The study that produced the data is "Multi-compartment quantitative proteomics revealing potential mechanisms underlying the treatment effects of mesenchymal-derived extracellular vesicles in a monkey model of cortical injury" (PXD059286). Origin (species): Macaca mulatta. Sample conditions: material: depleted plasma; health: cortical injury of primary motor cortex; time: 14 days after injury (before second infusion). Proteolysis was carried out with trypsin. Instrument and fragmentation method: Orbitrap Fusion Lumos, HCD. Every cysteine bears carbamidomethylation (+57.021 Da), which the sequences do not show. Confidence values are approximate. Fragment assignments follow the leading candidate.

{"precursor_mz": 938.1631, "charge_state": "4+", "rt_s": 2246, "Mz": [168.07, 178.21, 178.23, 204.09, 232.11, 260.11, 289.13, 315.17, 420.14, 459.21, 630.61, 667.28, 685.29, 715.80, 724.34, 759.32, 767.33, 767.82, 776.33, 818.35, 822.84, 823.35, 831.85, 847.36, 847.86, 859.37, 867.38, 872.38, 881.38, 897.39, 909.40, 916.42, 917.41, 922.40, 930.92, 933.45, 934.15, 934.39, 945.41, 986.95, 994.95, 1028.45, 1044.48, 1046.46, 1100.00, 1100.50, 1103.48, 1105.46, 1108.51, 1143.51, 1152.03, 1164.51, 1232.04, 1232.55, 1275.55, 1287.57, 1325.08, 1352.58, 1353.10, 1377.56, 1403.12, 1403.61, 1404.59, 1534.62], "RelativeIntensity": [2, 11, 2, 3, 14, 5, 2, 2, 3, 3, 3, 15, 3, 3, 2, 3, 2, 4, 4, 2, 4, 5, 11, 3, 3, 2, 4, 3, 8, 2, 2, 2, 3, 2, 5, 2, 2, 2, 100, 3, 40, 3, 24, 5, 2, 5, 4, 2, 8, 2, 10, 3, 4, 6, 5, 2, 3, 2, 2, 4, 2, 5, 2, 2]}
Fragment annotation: y6 667.28; y8 909.40; y12 1377.56; y13 2+ 767.33; y14 2+ 847.36; y16 3+ 630.61; y17 2+ 994.95; y18 2+ 1044.48; y19 2+ 1108.51; y20 2+ 1152.03; y21 2+ 1232.04; y22 2+ 1275.55; y24 2+ 1352.58; y25 2+ 1403.12; b2 260.11; b3 420.14; b5 685.29; b7 945.41; b8 1046.46; b9 1103.48; b11 1287.57; b13 1534.62; b13 2+ 767.82; b14 2+ 831.85; b15 2+ 881.38; b16 2+ 930.92; b26 3+ 1028.45; y20-NH3 2+ 1143.51; b12-NH3 2+ 715.80; b14-H2O 2+ 822.84; b14-NH3 2+ 823.35; b15-H2O 2+ 872.38; b16-NH3 2+ 922.40; b19-H2O 2+ 1100.00; a2 232.11; a7 917.41; int(CK) 289.13; int(SQV) 315.17; y14 2+ isotope 847.86; b19-H2O 2+ isotope 1100.50; y21 2+ isotope 1232.55
First choice: CVCKHPYTGPSCSQVVPVCRPNPCQNSGTCSR
Confidence: confident, 99%
Chemical formula: C150H241N51O50S6
Monoisotopic mass: 3748.6208 Da
Precursor mass error: +0.7 ppm
Share of listed intensity explained: 83%
Cleavages seen: 18 of 31
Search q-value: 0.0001
Precursor neutral mass: 3748.623 Da
Residues whose order the peaks leave open: C1-V2, K4-H5, P6-Y7, P17-V18, P21-C24, Q25-N26, S27-R32